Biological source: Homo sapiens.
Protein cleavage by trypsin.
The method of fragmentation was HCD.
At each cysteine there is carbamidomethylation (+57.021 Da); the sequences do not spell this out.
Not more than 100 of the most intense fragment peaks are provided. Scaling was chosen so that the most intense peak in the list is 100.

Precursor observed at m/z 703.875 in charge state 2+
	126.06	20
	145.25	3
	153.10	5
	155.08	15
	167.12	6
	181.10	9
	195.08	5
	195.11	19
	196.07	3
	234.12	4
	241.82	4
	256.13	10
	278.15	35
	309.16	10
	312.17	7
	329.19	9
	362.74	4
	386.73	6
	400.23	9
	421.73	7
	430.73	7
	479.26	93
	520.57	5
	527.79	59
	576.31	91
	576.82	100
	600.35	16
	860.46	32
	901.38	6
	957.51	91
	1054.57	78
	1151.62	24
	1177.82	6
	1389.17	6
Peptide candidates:
* PGTPPPPYTVAPGR, very high
Mods: none; Molecular formula: C65H99N17O18; Source protein: WW domain-binding protein 1 (WBP1, Q96G27); Protein positions: 134-147; Organism: Homo sapiens; Neutral mass: 1405.735 Da
Assignments:
329.19 → y3
400.23 → y4
600.35 → y6
860.46 → y8
430.73 → y8^2+
957.51 → y9
479.26 → y9^2+
1054.57 → y10
527.79 → y10^2+
1151.62 → y11
576.31 → y11^2+
155.08 → b2
256.13 → b3
312.17 → y3-NH3
421.73 → y8-H2O^2+
167.12 → int. PP-CO
195.11 → int. PP
576.82 → y11^2+ iso1